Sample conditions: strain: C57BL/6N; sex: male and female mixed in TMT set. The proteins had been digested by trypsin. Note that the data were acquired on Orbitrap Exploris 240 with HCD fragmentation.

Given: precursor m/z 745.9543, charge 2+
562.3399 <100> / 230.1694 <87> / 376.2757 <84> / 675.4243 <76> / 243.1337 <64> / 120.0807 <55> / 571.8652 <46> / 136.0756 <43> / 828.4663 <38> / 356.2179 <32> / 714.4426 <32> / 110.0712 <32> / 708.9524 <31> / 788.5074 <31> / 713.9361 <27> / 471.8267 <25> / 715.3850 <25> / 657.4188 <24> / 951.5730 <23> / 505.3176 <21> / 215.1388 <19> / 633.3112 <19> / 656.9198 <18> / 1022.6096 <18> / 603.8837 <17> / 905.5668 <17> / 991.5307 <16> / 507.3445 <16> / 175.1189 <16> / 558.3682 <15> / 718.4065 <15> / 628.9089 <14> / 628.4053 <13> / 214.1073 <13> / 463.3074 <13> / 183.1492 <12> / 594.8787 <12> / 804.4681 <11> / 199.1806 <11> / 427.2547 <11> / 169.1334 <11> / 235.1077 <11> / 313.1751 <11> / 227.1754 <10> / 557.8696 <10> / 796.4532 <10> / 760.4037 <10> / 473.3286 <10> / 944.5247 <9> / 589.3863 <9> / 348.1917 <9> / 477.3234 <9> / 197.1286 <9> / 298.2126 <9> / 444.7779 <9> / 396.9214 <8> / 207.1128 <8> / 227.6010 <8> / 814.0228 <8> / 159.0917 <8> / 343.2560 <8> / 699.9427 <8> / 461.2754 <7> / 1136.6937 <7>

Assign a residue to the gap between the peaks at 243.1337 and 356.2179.
Gap 113.0842: leucine or isoleucine (L/I), residue mass 113.0841.

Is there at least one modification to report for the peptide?
Modified: yes (a TMT 6/10/11-plex tag on K11).

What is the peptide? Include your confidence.
LELLAYLLGEK(tmt)
Confidence in the match: near certain

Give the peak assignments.
562.3399 = y3, 230.1694 = intact tag, 376.2757 = y1, 675.4243 = y4, 243.1337 = b2, 136.0756 = imm. Y, 356.2179 = b3, 788.5074 = y5, 657.4188 = y4-18, 951.5730 = y6, 505.3176 = y2, 215.1388 = a2, 1022.6096 = y7, 427.2547 = int. ELLA, 348.1917 = int. LAY, 298.2126 = int. LLA, 461.2754 = int. LLAY

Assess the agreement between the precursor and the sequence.
theoretical_mz=745.9552; error=-1.2 ppm.